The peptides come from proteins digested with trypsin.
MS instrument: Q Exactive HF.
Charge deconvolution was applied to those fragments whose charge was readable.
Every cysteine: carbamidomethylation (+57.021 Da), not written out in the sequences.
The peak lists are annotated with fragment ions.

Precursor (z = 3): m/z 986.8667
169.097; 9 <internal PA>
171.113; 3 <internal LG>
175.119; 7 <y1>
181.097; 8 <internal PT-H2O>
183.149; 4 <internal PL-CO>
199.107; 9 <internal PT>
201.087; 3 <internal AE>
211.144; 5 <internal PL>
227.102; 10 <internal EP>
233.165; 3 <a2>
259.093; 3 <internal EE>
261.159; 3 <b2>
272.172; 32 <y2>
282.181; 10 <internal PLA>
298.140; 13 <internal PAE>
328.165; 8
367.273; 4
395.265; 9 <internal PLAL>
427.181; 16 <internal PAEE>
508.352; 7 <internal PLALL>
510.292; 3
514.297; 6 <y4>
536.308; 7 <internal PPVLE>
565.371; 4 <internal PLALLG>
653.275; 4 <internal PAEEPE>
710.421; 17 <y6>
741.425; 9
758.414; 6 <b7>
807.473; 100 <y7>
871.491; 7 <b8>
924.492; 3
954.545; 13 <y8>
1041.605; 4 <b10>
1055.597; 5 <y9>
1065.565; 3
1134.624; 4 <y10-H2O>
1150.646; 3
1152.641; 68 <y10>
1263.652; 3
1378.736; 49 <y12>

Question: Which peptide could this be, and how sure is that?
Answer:
* LFTDPLALLGLPAEEPEPTFPPVLEPR - almost certain, 99%

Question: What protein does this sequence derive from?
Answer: Signal-induced proliferation-associated protein 1 (Sipa1, A0A9J7FQZ6), residues 90 to 116; the same sequence is also encoded elsewhere (other genes: 2).